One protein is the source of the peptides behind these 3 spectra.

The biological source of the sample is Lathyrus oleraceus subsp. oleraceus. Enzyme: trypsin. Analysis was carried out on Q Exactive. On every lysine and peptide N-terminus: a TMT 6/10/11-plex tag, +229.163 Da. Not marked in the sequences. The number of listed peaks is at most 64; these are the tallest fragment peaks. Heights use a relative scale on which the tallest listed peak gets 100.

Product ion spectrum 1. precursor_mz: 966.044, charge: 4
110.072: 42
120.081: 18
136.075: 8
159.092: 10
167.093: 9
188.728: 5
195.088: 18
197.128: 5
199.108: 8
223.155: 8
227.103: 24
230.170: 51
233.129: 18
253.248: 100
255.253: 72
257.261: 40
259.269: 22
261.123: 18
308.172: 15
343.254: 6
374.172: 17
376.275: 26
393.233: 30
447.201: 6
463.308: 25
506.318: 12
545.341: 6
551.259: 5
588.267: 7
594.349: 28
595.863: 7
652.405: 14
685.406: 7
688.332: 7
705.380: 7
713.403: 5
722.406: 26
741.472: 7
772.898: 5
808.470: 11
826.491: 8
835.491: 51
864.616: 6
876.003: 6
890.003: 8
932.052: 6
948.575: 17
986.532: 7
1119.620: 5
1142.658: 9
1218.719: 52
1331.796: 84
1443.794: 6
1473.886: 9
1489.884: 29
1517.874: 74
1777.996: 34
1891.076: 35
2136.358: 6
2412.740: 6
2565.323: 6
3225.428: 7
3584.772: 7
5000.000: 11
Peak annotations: imm H at 110.07, imm F at 120.08, imm Y at 136.08, imm W at 159.09, int. GH-CO at 167.09, int. GH at 195.09, int. PE-CO at 199.11, y2-H2O++ at 223.16, int. PE at 227.10, whole tag at 230.17, int. PY-CO at 233.13, int. PY at 261.12, int. IGH at 308.17, int. PEF at 374.17, y1 at 376.28, b1 at 393.23, int. WPY at 447.20, y2 at 463.31, b2 at 506.32, b5++ at 545.34, int. PEFVD at 588.27, y3 at 594.35, y4-NH3 at 705.38, int. PKEE at 713.40, y4 at 722.41, int. PKEEL at 826.49, y5 at 835.49, y6 at 948.58, y8 at 1142.66, b6 at 1218.72, b7 at 1331.80, a8 at 1489.88, b8 at 1517.87, b10 at 1778.00, b11 at 1891.08
Proposed peptide: YIPKEELWPYIPEFVDGAIGHIIQMSK
Certainty: 0.99

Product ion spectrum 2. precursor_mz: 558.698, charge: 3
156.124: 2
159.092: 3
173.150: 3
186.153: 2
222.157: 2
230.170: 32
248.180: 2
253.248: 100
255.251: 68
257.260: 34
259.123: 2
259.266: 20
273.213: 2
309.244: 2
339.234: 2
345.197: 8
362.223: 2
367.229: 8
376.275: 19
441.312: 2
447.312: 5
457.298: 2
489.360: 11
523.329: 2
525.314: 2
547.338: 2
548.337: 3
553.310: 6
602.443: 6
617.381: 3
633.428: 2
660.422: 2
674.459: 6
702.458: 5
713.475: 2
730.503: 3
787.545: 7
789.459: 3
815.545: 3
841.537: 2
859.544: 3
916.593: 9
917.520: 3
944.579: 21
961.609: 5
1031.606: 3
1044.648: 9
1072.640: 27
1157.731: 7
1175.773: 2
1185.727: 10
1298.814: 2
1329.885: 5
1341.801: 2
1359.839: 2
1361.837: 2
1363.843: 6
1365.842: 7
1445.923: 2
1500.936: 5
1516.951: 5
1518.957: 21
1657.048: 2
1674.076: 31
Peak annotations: whole tag at 230.17, b1 at 345.20, y1 at 376.28, y2 at 489.36, y3 at 602.44, a2 at 674.46, b2 at 702.46, y4-NH3 at 713.48, y4 at 730.50, a3 at 787.55, b3 at 815.55, y5-H2O at 841.54, y5 at 859.54, b4 at 944.58, a5 at 1044.65, b5 at 1072.64, a6 at 1157.73, b6 at 1185.73, b7 at 1298.81, y7 at 1329.89, precursor at 1674.08
Proposed peptide: DKLEQLLK
Certainty: 0.99

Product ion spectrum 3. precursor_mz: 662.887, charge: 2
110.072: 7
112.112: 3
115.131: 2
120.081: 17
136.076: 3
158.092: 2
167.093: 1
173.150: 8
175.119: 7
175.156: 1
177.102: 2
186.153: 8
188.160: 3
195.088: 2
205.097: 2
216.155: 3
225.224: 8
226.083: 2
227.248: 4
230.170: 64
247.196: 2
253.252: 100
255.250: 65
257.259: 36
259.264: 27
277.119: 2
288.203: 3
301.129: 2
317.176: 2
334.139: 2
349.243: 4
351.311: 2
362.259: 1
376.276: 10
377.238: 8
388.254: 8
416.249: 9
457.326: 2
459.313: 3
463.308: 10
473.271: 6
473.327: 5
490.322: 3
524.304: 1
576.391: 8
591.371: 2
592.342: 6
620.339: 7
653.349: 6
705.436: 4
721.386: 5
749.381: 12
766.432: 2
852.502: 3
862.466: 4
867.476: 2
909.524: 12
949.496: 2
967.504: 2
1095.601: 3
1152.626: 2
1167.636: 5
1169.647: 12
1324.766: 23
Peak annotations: imm F at 120.08, whole tag at 230.17, y1 at 376.28, a1 at 388.25, b1 at 416.25, y2 at 463.31, b2 at 473.27, y3 at 576.39, a3 at 592.34, b3 at 620.34, y4 at 705.44, a4 at 721.39, b4 at 749.38, y5 at 852.50, b5 at 862.47, y6 at 909.52, b6 at 949.50, precursor at 1324.77
Proposed peptide: WGFELSK
Certainty: 0.99

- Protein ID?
  Sucrose-phosphate synthase (KIW84_041248, A0A9D4X7K4, Pisum sativum).

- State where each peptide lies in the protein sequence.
  YIPKEELWPYIPEFVDGAIGHIIQMSK (274-300), DKLEQLLK (349-356), WGFELSK (979-985).

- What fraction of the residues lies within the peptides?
  4% of the protein: 42 of 1065 residues.